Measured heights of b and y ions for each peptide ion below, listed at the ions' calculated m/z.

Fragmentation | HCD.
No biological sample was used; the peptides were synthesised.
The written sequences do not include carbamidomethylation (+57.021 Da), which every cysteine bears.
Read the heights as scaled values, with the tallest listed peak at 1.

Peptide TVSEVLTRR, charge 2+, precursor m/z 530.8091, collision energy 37
175.119|1.00 = y1
201.123|0.66 = b2
273.180|0.04 = y4++
288.155|0.15 = b3
322.714|0.35 = y5++
331.220|0.05 = y2
387.235|0.09 = y6++
417.198|0.12 = b4
430.751|0.56 = y7++
432.268|0.11 = y3
480.285|0.28 = y8++
516.266|0.03 = b5
545.352|0.17 = y4
644.420|0.11 = y5
773.463|0.06 = y6
860.495|0.35 = y7
886.499|0.08 = b8

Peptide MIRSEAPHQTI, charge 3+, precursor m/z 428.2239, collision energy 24
132.102|0.15 = y1
233.150|0.03 = y2
245.132|0.03 = b2
309.157|0.07 = b5++
344.676|0.11 = b6++
461.732|0.10 = b8++
519.770|0.16 = y9++
525.761|0.36 = b9++
576.285|1.00 = b10++
595.320|0.16 = y5
617.308|0.11 = b5
666.357|0.04 = y6
688.345|0.08 = b6
922.456|0.03 = b8

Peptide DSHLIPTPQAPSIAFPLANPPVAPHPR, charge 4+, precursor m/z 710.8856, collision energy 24
272.172|0.04 = y2
340.125|0.03 = b3
382.701|0.02 = b7++
387.224|0.02 = y7++
422.575|0.03 = y12+++
431.227|0.02 = b8++
435.751|0.61 = y8++
453.209|0.16 = b4
471.598|0.02 = y13+++
492.772|0.09 = y9++
495.256|0.28 = b9++
506.283|0.07 = y4
528.291|0.03 = y10++
530.775|0.32 = b10++
566.293|0.51 = b5
577.320|0.04 = y5
579.301|0.02 = b11++
594.333|0.40 = y17+++
618.012|0.05 = y18+++
622.817|0.01 = b12++
633.359|0.38 = y12++
663.346|0.02 = b6
676.389|0.02 = y6
679.359|0.02 = b13++
693.050|0.14 = y20+++
706.893|0.25 = y13++
714.878|0.08 = b14++
742.412|0.19 = y14++
764.394|0.33 = b7
773.442|0.20 = y7
788.412|0.03 = b15++
798.954|0.05 = y15++
842.470|0.08 = y16++
870.494|0.36 = y8
890.996|1.00 = y17++
893.480|0.02 = b17++
926.515|0.16 = y18++
984.537|0.09 = y9
989.505|0.11 = b9
1039.071|0.04 = y20++
1055.574|0.04 = y10
1060.542|0.35 = b10
1265.711|0.09 = y12
1412.780|0.01 = y13
1428.748|0.01 = b14
1575.817|0.01 = b15